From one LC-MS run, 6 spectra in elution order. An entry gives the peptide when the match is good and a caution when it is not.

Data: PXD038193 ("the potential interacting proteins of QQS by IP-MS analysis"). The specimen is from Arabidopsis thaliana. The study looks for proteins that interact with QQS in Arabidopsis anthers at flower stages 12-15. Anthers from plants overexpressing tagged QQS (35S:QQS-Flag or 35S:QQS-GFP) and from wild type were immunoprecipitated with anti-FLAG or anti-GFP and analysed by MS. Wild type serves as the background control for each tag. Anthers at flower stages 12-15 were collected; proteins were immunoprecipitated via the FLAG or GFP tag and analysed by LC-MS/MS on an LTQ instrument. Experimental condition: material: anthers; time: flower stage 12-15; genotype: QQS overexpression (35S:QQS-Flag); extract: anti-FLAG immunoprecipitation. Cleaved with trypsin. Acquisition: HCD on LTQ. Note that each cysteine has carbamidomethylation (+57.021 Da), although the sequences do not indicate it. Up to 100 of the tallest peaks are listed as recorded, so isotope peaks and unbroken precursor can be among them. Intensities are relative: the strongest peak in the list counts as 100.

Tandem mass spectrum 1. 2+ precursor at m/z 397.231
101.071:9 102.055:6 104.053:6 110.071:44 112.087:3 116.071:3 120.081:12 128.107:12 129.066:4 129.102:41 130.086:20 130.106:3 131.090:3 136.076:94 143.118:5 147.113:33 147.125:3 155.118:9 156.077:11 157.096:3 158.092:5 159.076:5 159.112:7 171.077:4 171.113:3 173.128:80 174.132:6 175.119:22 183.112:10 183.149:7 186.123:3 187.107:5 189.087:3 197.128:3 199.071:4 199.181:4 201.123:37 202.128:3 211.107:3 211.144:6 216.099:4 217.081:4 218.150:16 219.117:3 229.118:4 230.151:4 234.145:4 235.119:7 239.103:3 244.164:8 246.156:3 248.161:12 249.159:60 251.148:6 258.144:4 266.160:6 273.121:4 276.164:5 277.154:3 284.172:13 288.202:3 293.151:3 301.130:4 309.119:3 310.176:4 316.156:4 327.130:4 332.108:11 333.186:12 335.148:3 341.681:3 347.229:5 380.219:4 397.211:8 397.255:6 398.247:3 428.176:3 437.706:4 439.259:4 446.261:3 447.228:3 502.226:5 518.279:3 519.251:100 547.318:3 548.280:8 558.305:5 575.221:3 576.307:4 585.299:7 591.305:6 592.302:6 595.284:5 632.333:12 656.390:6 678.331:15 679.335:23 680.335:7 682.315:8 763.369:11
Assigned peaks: 147.113 y1, 218.150 y2, 446.261 y4, 656.390 y6, 235.119 b2, 576.307 b5, 129.102 y1-18, 130.086 y1-17, 201.123 y2-17, 558.305 b5-18, 110.071 imm H, 130.106 y1-18 isotope, 131.090 y1-17 isotope, 202.128 y2-17 isotope
Best hit: HPILDAK [medium]

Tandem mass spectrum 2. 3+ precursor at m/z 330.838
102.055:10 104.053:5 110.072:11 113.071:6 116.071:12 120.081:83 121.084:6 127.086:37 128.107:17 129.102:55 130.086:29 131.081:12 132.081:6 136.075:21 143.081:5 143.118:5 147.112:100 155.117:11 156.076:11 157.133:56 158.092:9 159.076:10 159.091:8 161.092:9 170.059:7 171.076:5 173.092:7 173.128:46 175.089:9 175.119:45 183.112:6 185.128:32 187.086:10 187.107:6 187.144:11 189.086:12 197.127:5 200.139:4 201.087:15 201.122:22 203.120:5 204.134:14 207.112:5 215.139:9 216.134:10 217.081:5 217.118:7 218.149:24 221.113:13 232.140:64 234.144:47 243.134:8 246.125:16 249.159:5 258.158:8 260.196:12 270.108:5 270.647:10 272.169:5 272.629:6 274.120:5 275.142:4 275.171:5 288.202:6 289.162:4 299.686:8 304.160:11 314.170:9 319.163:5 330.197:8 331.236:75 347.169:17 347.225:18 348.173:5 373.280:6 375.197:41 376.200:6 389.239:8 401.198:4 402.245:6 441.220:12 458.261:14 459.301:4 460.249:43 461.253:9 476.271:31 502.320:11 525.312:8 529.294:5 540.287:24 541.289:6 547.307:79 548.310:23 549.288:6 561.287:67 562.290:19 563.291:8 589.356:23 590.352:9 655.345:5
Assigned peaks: no ion series assigned
Best hit: unassigned

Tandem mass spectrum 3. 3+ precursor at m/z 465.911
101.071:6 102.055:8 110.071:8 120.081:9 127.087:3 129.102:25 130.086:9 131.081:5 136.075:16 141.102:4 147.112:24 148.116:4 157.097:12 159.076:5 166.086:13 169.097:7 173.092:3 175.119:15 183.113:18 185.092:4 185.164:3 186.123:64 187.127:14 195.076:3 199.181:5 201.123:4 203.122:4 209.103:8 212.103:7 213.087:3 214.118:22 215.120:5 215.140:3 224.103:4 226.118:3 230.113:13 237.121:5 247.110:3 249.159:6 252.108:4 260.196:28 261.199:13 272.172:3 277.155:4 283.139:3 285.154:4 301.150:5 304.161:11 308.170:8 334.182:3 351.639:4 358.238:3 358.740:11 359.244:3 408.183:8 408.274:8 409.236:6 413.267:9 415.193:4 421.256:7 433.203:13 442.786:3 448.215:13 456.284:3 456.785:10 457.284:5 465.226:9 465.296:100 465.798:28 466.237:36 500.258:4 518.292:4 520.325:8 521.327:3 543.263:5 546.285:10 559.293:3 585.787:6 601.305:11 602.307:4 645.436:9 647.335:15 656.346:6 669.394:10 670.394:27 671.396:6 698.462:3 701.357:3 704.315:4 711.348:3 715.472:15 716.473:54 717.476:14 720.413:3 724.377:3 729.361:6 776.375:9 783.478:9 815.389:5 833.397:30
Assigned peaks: no ion series assigned
Best hit: none found

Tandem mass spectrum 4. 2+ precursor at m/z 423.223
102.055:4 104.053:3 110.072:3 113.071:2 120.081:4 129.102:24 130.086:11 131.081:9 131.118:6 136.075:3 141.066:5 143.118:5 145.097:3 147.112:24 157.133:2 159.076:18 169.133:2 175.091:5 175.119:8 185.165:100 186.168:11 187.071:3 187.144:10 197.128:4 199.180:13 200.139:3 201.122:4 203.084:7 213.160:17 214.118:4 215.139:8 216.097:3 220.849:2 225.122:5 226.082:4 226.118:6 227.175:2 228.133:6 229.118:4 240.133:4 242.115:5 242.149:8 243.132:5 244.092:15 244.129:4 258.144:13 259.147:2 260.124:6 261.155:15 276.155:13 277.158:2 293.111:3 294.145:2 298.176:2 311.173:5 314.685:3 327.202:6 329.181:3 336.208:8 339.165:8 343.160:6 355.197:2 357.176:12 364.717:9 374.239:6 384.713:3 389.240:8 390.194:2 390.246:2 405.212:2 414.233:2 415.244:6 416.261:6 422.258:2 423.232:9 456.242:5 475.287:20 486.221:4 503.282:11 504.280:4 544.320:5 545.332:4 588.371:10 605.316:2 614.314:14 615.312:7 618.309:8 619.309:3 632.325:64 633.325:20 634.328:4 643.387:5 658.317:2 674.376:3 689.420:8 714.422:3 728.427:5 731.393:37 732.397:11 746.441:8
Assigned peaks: 147.112 y1, 276.155 y2, 390.194 y3, 503.282 y4, 618.309 y5, 228.133 b2, 343.160 b3, 456.242 b4, 129.102 y1-18, 130.086 y1-17, 258.144 y2-18, 200.139 a2, 102.055 imm E, 259.147 y2-18 isotope, 277.158 y2 isotope, 504.280 y4 isotope, 619.309 y5 isotope
Best hit: LNDLNEK [medium]

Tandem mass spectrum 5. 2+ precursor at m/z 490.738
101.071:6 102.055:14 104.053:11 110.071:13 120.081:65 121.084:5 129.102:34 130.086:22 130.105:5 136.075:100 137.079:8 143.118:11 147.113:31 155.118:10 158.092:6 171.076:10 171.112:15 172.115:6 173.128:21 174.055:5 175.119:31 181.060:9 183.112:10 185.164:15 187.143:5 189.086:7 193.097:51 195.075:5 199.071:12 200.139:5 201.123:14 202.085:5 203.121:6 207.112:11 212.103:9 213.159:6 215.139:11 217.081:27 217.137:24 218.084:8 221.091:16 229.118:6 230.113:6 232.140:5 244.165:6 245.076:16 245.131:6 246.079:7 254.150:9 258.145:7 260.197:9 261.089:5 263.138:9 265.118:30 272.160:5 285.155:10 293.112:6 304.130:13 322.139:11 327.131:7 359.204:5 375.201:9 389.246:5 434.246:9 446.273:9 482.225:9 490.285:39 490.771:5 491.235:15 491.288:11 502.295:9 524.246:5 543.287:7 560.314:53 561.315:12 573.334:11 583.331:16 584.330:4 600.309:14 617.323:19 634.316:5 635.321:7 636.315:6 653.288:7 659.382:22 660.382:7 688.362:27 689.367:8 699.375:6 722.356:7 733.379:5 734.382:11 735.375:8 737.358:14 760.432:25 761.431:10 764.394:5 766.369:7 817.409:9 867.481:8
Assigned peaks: 147.113 y1, 260.197 y2, 502.295 y4, 617.323 y5, 764.394 y6, 217.081 b2, 129.102 y1-18, 130.086 y1-17, 199.071 b2-18, 102.055 a1, 189.086 a2, 482.225 prec-17^2, 101.071 imm Q, 120.081 imm F, 121.084 imm F isotope, 130.105 y1-18 isotope, 218.084 b2 isotope
Best hit: ESFDNQLK [medium]
Probably co-isolated: GYTVNATVR, charge 2, m/z 490.76; its peaks: 175.119 y1, 221.091 b2, 322.139 b3, 446.273 y4, 560.314 y5, 659.382 y6, 760.432 y7

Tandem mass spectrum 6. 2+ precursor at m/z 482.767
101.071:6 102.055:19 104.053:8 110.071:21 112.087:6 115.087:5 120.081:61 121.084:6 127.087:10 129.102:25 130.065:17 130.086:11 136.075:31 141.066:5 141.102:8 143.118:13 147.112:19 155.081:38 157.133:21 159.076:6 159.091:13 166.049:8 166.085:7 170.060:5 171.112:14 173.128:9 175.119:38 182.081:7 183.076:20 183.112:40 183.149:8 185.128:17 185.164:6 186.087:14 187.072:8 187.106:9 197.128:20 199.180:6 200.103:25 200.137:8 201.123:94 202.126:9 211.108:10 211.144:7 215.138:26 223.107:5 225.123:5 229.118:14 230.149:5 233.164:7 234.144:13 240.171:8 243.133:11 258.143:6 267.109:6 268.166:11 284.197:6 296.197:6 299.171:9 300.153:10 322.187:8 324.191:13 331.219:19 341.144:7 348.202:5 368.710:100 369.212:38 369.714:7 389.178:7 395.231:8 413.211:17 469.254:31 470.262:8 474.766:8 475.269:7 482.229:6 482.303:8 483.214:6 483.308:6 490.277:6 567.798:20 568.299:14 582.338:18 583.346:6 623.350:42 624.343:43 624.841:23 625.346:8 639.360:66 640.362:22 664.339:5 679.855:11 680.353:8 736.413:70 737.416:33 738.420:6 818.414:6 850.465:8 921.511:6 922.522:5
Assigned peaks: 175.119 y1, 322.187 y2, 469.254 y3, 582.338 y4, 639.360 y5, 736.413 y6, 368.710 y6^2, 229.118 b2, 211.108 b2-18, 102.055 a1, 201.123 a2, 268.166 internal-PGI, 112.087 imm R-17, 120.081 imm F, 121.084 imm F isotope, 202.126 a2 isotope, 369.212 y6^2 isotope, 369.714 y6^2 2nd isotope, 470.262 y3 isotope, 583.346 y4 isotope, 640.362 y5 isotope, 737.416 y6 isotope, 738.420 y6 2nd isotope
Best hit: EVPGIFFR [fairly high]
Monoisotopic mass: 963.5178 Da; Share of listed intensity explained: 42%; Stretches of unproven order: E1-V2